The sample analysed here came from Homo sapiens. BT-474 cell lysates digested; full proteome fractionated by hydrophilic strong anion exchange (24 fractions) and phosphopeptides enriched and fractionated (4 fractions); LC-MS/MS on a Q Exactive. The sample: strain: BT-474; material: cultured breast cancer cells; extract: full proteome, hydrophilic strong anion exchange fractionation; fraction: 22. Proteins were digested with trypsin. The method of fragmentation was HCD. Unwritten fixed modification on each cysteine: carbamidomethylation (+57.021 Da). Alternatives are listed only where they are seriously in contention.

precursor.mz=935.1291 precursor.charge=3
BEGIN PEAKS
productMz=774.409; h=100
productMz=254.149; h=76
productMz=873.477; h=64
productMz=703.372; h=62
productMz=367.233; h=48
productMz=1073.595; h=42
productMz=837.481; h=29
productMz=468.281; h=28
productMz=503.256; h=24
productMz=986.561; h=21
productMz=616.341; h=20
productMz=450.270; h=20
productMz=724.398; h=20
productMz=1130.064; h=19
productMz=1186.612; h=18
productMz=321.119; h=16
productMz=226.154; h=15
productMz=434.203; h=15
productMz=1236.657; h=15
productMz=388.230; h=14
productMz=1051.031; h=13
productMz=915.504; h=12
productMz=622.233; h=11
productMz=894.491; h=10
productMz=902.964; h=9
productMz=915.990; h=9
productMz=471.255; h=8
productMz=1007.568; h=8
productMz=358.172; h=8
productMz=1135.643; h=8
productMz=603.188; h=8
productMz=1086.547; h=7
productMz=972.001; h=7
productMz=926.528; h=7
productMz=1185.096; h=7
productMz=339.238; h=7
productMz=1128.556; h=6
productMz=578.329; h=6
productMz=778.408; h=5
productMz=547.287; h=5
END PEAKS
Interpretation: [Carbamyl]-PLLTQQIQDEDDQYSLVASLDNVR, firm
Mods: carbamylation on the N-terminus | Molecular formula: C119H191N33O45 | Monoisotopic mass: 2802.3672 Da | Protein match: Cell cycle checkpoint protein RAD1 (RAD1, O60671) | Location: 2-25 | Precursor neutral mass: 2802.365 Da | Order taken from the database: P1-L2, Q8-Q13, N22-R24
Explained peaks: 226.154 is a2, 254.149 is b2, 339.238 is a3, 358.172 is int TQQ, 367.233 is b3, 388.230 is y3, 450.270 is b4-H2O, 468.281 is b4, 471.255 is int LTQQ, 503.256 is y4, 578.329 is b5-H2O, 616.341 is y5, 703.372 is y6, 724.398 is b6, 774.409 is y7, 837.481 is b7, 873.477 is y8, 986.561 is y9, 1073.595 is y10, 1236.657 is y11